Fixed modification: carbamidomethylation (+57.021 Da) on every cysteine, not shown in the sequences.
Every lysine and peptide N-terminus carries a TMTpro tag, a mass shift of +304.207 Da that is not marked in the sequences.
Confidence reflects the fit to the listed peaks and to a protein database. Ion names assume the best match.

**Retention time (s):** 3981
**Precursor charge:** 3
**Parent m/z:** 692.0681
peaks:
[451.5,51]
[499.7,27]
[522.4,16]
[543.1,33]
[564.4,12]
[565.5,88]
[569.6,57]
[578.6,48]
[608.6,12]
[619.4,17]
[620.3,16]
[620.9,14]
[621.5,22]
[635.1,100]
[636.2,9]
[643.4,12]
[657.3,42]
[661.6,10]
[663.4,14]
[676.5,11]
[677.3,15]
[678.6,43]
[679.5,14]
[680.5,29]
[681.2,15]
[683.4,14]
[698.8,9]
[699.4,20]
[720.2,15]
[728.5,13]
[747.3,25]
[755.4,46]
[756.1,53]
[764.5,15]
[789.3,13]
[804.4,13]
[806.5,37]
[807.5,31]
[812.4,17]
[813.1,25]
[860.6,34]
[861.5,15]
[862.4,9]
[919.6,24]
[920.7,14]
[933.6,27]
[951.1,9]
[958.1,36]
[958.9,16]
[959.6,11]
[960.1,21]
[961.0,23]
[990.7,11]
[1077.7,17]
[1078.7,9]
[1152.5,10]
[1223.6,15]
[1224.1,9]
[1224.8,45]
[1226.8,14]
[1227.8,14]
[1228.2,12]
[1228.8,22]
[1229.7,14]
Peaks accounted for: {"y1 +K": 451.5, "y2 +N": 565.5, "y3 +L": 678.6, "y4 +Q": 806.5, "y5 +L": 919.6, "y6 +A": 990.7, "y7 +S": 1077.7, "y10++ +QLH": 728.5, "b3 +AQD": 619.4, "b5 +QL": 860.6, "b6++ +H": 499.7, "b7++ +S": 543.1, "b8++ +A": 578.6, "b9++ +L": 635.1, "b11++ +QL": 755.4, "y3-NH3": 661.6, "b8-H2O++": 569.6, "y3 isotope": 679.5, "b5 isotope": 861.5, "y5 isotope": 920.7, "y7 isotope": 1078.7}
Top hit: AQDQLHSALQLNK 0.99
Chemical formula: C78[13C]14H154N22[15N]4O27; Calculated mass: 2073.1828 Da; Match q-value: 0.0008; Protein match: BBSome complex member BBS4 (Bbs4, Q8C1Z7); Position in protein: 154-166; Organism: Mus musculus; Measured neutral mass: 2073.182 Da; Order not fixed by the main ion series: A1-D3, Q4-L5

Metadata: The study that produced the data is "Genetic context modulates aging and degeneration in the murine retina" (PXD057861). Source organism: Mus musculus. Recorded for this sample: material: retina; mixed conditions: nine mouse strains at 4, 12 and 18 months, both sexes, plus pooled carrier channel. Proteins were subjected to digestion with trypsin. Tandem mass spectra were obtained on Orbitrap Eclipse by means of CID fragmentation. Expect fragment mass errors of up to 0.5 m/z.